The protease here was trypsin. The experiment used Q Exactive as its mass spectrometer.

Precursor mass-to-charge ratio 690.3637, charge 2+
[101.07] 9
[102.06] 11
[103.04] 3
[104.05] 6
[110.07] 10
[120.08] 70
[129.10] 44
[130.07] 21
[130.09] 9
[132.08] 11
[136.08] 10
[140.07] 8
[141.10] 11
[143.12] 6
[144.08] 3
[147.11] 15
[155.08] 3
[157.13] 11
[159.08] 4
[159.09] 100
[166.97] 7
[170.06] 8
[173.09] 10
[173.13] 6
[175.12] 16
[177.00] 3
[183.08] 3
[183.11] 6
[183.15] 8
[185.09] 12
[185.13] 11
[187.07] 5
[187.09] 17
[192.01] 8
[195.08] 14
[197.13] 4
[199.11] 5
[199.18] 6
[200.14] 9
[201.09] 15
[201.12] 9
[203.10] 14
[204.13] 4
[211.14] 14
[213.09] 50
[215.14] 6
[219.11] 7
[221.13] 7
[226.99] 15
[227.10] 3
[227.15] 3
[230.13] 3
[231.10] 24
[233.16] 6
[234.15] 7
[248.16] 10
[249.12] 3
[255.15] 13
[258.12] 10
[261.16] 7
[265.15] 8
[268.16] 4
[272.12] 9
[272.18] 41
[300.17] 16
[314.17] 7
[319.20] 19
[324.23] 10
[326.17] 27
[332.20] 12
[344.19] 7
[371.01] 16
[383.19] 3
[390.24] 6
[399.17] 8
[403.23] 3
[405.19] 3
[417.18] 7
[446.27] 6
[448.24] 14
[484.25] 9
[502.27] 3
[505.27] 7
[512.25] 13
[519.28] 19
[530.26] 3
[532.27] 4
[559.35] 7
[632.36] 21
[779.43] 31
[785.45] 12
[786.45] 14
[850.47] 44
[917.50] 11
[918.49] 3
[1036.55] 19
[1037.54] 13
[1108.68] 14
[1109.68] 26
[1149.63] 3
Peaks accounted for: a1+ = 102.06, F immonium = 120.08, y1-H2O+ = 129.10, y1-NH3+ = 130.09, y1+ = 147.11, internal-AT-H2O = 155.08, internal-LA-CO = 157.13, W immonium = 159.09, internal-AT = 173.09, internal-AE-H2O = 183.08, internal-LA = 185.13, internal-TL-H2O = 197.13, internal-AE = 201.09, a2+ = 203.10, b2-H2O+ = 213.09, internal-TL = 215.14, internal-AF = 219.11, internal-WA-CO = 230.13, b2+ = 231.10, internal-FL-CO = 233.16, y2+ = 248.16, internal-WA = 258.12, internal-FL = 261.16, internal-AEA = 272.12, internal-LW-CO = 272.18, internal-LW = 300.17, internal-LAE = 314.17, y3+ = 319.20, b3-H2O+ = 326.17, internal-AFL = 332.20, b3+ = 344.19, internal-AFLA = 403.23, internal-WAF = 405.19, y4+ = 448.24, a4+ = 502.27, b4-H2O+ = 512.25, y5+ = 519.28, b4+ = 530.26, y6+ = 632.36, y7+ = 779.43, y8+ = 850.47, y9+ = 1036.55, y10+ = 1149.63
Proposed peptides:
1) ETLWAFLAEATK (almost certain, 99%)
Mods: none
Chemical formula: C65H98N14O19
Error: -0.3 ppm
Share of listed intensity explained: 60%
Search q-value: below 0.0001
Neutral mass: 1378.713 Da
Order not shown by the fragments: E1-T2